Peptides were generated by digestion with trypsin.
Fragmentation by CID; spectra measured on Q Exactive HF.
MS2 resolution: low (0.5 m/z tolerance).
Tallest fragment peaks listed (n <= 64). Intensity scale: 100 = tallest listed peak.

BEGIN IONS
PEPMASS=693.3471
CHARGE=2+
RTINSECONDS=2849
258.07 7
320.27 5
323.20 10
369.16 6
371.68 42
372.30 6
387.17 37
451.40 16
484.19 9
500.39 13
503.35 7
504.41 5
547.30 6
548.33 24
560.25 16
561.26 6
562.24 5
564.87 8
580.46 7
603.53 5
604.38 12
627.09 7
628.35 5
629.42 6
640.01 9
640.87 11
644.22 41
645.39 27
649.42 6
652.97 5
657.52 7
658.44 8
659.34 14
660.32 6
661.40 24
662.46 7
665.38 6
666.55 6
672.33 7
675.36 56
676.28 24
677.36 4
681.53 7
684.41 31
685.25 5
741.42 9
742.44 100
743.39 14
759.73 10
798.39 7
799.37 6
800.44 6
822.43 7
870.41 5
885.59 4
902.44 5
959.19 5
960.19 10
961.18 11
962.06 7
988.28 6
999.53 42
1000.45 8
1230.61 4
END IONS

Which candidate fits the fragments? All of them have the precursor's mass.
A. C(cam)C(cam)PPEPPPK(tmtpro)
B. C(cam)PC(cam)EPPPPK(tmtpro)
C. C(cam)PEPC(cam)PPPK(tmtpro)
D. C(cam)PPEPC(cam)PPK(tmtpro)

C (C(cam)PEPC(cam)PPPK(tmtpro)). A count of matched b and y ions gives 7 for A, 10 for B, 14 for C and 8 for D.

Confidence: 99%
Fragment matches:
258.07 → b2
369.16 → b3-18
371.68 → y4^2+
387.17 → b3
451.40 → y1
484.19 → b4
500.39 → y6^2+
548.33 → y2
564.87 → y7^2+
604.38 → y8-18^2+
628.35 → y3-17
644.22 → b5
645.39 → y3
684.41 → parent-18^2+
741.42 → b6
742.44 → y4
743.39 → y4 M+1
902.44 → y5
999.53 → y6
1000.45 → y6 M+1